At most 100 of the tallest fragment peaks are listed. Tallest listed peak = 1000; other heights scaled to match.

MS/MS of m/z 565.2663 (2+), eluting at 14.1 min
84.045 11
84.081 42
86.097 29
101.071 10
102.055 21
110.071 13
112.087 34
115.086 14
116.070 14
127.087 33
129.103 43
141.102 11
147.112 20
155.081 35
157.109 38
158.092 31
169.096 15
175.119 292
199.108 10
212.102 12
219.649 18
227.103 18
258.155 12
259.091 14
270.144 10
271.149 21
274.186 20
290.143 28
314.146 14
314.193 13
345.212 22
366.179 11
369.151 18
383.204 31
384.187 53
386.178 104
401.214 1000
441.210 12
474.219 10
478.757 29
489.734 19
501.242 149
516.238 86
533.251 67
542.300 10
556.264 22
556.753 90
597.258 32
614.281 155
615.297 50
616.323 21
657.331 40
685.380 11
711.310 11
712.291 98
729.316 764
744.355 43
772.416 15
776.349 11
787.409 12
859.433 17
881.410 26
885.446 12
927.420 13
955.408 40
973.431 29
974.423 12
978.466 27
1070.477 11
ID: RNDLDDPER (firm)
Mods: none
Molecular formula: C44H72N16O19
Monoisotopic mass: 1128.5160 Da
Precursor error: +1.8 ppm
Cleavages seen: 6 of 8
Taxon: Homo sapiens
What each peak is:
Imm-E-H2O: 84.045
Imm-L/I: 86.097
Imm-E: 102.055
Imm-R-NH3: 112.087
y1-H2O: 157.109
y1-NH3: 158.092
y1: 175.119
internal PE-CO: 199.108
internal PE: 227.103
b2: 271.149
b3-NH3: 369.151
y3-H2O: 383.204
y3-NH3: 384.187
b3: 386.178
y3: 401.214
y4: 516.238
precursor-H2O 2+: 556.264
precursor-NH3 2+: 556.753
b5-NH3: 597.258
b5: 614.281
b6-H2O: 711.310
b6-NH3: 712.291
b6: 729.316
y6: 744.355
a8: 927.420
b8: 955.408
y8: 973.431

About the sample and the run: The sample comes from Homo sapiens. Sample conditions: treatment: bait: biotinylated LINC00955 RNA probe. Digestion: trypsin. Spectra from Q Exactive HF, fragmentation method HCD.